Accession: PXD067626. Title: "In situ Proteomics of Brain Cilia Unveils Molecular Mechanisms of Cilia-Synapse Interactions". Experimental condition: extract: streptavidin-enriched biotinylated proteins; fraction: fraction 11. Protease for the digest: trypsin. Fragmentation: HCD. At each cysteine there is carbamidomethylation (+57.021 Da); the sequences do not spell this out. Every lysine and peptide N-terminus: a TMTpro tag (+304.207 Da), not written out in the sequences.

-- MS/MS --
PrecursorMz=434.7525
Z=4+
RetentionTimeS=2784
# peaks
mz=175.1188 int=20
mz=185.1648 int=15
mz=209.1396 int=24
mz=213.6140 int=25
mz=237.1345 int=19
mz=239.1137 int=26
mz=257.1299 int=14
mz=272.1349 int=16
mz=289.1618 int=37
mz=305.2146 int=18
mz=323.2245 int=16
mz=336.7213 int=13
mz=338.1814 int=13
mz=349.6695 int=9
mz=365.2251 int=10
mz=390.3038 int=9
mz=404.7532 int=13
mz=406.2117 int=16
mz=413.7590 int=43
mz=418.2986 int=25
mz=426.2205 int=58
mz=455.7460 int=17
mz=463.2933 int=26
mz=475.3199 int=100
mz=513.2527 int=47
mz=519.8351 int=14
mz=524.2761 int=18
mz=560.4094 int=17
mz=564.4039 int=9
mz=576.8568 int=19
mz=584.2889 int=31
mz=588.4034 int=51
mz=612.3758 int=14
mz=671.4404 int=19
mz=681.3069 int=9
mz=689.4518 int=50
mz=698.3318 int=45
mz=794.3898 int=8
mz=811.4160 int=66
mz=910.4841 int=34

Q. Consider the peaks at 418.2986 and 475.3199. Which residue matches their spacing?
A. The step is 57.0213; glycine (G) has residue mass 57.0215 and matches it.

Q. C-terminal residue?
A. Residue: arginine (R).

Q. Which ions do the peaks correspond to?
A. 175.12 = y1 +R; 289.16 = y2 +N; 426.22 = y3 +H; 213.61 = y3++; 513.25 = y4 +S; 257.13 = y4++; 584.29 = y5 +A; 698.33 = y6 +N; 349.67 = y6++; 811.42 = y7 +L; 406.21 = y7++; 910.48 = y8 +V; 455.75 = y8++; 524.28 = y9++ +H; 418.30 = b1 +L; 475.32 = b2 +G; 588.40 = b3 +I; 689.45 = b4 +T; 413.76 = b5++ +H; 463.29 = b6++ +V; 519.84 = b7++ +L; 576.86 = b8++ +N; 612.38 = b9++ +A; 272.13 = y2-NH3; 681.31 = y6-NH3; 794.39 = y7-NH3; 671.44 = b4-H2O; 404.75 = b5-H2O++; 390.30 = a1; 560.41 = a3; 209.14 = int. HV-CO; 237.13 = int. HV; 239.11 = int. TH; 338.18 = int. THV; 305.21 = cleaved tag

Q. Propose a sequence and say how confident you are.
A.
1. LGITHVLNASHNR	very strong

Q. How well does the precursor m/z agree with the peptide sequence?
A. The mass error is -0.3 ppm, as the calculated m/z is 434.7526.